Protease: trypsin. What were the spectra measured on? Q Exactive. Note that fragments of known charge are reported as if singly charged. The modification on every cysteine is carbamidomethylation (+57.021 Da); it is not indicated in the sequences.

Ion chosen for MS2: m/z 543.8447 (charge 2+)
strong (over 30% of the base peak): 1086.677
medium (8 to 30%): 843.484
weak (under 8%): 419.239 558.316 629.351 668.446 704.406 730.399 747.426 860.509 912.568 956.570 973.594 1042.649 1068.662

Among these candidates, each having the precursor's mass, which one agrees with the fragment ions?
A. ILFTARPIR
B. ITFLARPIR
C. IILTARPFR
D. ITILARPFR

C, sequence IILTARPFR. Match counts for b and y ions: 3 for A, 2 for B, 6 for C and 4 for D.

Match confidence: 0.99
Peak identities: 419.239: y3; 558.316: y4-NH3; 629.351: y5-NH3; 668.446: b6; 730.399: y6-NH3; 747.426: y6; 843.484: y7-NH3; 860.509: y7; 912.568: b8; 956.570: y8-NH3; 973.594: y8; 1086.677: precursor